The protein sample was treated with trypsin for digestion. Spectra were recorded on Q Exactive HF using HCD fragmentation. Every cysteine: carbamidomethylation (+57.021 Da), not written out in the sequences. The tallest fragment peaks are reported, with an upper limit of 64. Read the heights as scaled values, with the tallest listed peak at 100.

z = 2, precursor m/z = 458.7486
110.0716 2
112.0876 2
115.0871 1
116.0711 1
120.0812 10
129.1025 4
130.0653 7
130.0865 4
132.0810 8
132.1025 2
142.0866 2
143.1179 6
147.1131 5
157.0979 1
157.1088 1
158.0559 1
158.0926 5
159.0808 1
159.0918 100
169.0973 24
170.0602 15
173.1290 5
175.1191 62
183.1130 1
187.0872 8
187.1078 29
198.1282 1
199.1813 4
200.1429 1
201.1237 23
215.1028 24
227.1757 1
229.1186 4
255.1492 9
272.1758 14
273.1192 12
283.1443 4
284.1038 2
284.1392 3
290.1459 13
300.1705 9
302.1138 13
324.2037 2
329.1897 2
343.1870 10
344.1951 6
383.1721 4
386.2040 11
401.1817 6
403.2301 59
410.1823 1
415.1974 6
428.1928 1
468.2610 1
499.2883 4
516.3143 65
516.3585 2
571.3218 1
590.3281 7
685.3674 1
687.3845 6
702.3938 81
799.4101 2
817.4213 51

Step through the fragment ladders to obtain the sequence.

The precursor has m/z 458.7486 and charge 2+, which gives a neutral mass of 915.483 Da.

y series, read from the C-terminus, starting from water plus a proton (19.018):
y1 132.1025: +113.0847 = L/I
y3 403.2301: +271.1276 = a gap (could be D + R, in either order)
y4 516.3143: +113.0842 = L/I
y5 702.3938: +186.0795 = W
y6 817.4213: +115.0275 = D
Last y ion to whole peptide (MH+): 99.07 = V

From the N-terminus, the b series, with one proton (1.007) as its origin:
b2 215.1028: +214.0955 = a gap (could be D + V, in either order)
b3 401.1817: +186.0789 = W

Sequence with mass gaps: VDWL(271.1276 Da)L. Each L may be isoleucine.

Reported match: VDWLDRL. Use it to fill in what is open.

The gap of 271.1276 is DR, calculated 271.128.
Total: 915.481 Da calculated, 915.483 Da from the precursor.

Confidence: high
Peak labels: 112.0876 -> imm. R-NH3; 132.1025 -> y1; 159.0918 -> imm. W; 187.1078 -> a2; 201.1237 -> internal LD-CO; 215.1028 -> b2; 229.1186 -> internal LD; 272.1758 -> internal WL-CO; 300.1705 -> internal WL; 302.1138 -> internal DW; 343.1870 -> y5-NH3(2+); 383.1721 -> b3-H2O; 386.2040 -> y3-NH3; 401.1817 -> b3; 403.2301 -> y3; 415.1974 -> internal DWL; 499.2883 -> y4-NH3; 516.3143 -> y4; 685.3674 -> y5-NH3; 702.3938 -> y5; 799.4101 -> y6-H2O; 817.4213 -> y6